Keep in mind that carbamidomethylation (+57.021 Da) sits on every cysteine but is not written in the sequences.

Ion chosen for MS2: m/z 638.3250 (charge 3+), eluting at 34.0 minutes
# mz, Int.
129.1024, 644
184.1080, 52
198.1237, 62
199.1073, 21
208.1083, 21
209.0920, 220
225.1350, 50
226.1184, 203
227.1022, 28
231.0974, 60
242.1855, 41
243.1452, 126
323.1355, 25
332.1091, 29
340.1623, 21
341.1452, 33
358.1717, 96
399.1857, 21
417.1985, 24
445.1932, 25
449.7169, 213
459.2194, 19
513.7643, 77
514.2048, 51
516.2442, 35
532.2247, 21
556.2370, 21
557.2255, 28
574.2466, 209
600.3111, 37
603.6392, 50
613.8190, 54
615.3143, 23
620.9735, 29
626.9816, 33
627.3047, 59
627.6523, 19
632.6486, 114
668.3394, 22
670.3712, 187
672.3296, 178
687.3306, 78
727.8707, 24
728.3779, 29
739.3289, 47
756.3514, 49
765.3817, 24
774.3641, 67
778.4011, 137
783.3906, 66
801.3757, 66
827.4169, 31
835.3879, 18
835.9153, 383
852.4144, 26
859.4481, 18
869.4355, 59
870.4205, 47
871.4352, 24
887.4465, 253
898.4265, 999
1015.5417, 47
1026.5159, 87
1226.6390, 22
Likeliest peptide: NKDTDISIKPEGVREPD - secure
PTMs: none | Formula: C80H133N23O31 | Calculated mass: 1911.9538 Da | Error: -0.3 ppm | Matched intensity: 78% | Bonds covered: 14 of 16 | Protein match: Reticulon-1 (RTN1, Q16799) | Residues: 224-240 | Organism: Homo sapiens | Residues whose order the peaks leave open: R14-E15, P16-D17
Peaks accounted for: {"internal PE-CO": 199.1073, "internal PE-H2O": 209.0920, "b2-H2O": 225.1350, "b2-NH3": 226.1184, "internal PE": 227.1022, "y2": 231.0974, "internal IK": 242.1855, "b2": 243.1452, "internal DTD": 332.1091, "b3-H2O": 340.1623, "b3-NH3": 341.1452, "b3": 358.1717, "internal TDIS": 417.1985, "internal DTDI": 445.1932, "y8++": 449.7169, "b4": 459.2194, "y9++": 513.7643, "y4": 516.2442, "b5-H2O": 556.2370, "b5-NH3": 557.2255, "b5": 574.2466, "y16+++": 600.3111, "y11++": 613.8190, "y5": 615.3143, "precursor-NH3+++": 632.6486, "internal PEGVRE": 668.3394, "y12++": 670.3712, "y6": 672.3296, "b6": 687.3306, "y13++": 727.8707, "y13++ M+1": 728.3779, "b7-H2O": 756.3514, "b7": 774.3641, "y14++": 778.4011, "y7": 801.3757, "y15++": 835.9153, "a8": 859.4481, "b8-H2O": 869.4355, "b8-NH3": 870.4205, "b8": 887.4465, "y8": 898.4265, "b9": 1015.5417, "y9": 1026.5159, "y11": 1226.6390}

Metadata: The material is from Homo sapiens. Fragmentation type: HCD.